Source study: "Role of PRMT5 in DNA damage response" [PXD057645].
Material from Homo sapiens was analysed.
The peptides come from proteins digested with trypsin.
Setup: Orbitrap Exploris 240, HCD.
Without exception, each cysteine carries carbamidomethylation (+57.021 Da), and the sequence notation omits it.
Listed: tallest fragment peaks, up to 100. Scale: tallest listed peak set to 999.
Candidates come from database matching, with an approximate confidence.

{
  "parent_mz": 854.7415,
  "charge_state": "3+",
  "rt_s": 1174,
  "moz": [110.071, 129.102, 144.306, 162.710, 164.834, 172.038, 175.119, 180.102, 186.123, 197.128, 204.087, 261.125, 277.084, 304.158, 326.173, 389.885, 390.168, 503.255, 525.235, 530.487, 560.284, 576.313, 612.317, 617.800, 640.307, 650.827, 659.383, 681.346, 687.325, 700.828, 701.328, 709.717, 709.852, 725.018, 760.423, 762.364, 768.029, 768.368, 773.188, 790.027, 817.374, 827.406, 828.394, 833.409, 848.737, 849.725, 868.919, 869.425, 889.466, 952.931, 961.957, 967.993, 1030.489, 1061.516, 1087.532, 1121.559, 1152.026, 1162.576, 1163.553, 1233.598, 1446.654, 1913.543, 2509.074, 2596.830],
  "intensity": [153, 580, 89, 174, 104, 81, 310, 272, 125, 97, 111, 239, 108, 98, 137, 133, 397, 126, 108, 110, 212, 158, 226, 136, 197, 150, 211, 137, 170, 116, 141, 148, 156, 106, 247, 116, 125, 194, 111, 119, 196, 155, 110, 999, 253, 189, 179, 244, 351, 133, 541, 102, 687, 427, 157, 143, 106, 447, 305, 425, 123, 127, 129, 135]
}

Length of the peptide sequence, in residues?
Residue count: 25.

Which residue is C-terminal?
R, that is, arginine.

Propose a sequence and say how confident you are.
#1 LM(+15.99)ELHGEGSSSGKATGDETGAKVER 0.99

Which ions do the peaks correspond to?
110.071 -> imm H | 175.119 -> y_1 | 186.123 -> GK internal | 197.128 -> b_2-CH4SO | 261.125 -> b_2 | 277.084 -> M(+15.99)E internal | 304.158 -> y_2 | 390.168 -> b_3 | 503.255 -> b_4 | 576.313 -> b_5-CH4SO | 612.317 -> a_5 | 640.307 -> b_5 | 659.383 -> y_6 | 681.346 -> y_13(2+) | 700.828 -> b_14(2+) | 701.328 -> b_14(2+) M+1 | 709.852 -> y_14(2+) | 725.018 -> y_22(3+) | 760.423 -> y_7 | 768.029 -> y_23(3+) | 768.368 -> y_23(3+) M+1 | 833.409 -> parent-CH4SO(3+) | 848.737 -> parent-H2O(3+) | 868.919 -> y_18(2+) | 869.425 -> y_18(2+) M+1 | 889.466 -> y_8 | 952.931 -> y_20-H2O(2+) | 961.957 -> y_20(2+) | 1030.489 -> y_21(2+) | 1061.516 -> y_10 | 1162.576 -> y_11 | 1233.598 -> y_12